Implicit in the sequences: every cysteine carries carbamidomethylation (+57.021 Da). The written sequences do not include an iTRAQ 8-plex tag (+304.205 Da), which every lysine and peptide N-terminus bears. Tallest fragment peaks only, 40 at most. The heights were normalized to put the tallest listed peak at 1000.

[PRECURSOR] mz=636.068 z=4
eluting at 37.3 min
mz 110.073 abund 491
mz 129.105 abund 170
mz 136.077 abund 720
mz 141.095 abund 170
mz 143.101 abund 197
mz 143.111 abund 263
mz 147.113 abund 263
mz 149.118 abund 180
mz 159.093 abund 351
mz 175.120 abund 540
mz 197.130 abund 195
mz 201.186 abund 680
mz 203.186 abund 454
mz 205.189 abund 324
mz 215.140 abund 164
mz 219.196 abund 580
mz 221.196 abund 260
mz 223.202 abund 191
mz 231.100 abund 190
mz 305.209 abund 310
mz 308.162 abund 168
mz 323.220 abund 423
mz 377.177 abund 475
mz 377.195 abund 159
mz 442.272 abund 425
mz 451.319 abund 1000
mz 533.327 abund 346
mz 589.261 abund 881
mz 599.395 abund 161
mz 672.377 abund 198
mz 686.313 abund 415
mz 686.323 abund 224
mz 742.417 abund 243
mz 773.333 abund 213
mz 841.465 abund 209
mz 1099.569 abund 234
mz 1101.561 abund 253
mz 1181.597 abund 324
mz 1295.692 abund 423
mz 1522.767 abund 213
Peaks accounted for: y1 +R (175.120), y3 +SD (377.177), y5 +PD (589.261), y6 +P (686.313), y7 +S (773.333), b8 (1181.597), b11 +LVE (1522.767), imm. H (110.073), imm. Y (136.077)
Top hit: YGGLHFSDLVEVFSPPDSDR
Estimated confidence: fairly confident, 90%
Competing matches: none
Bond coverage: 7 of 19
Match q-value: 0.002

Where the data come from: The sample derives from Felis catus. The sample: time: 7 days post-infection. Proteolysis: trypsin. Source instrument: TripleTOF 5600.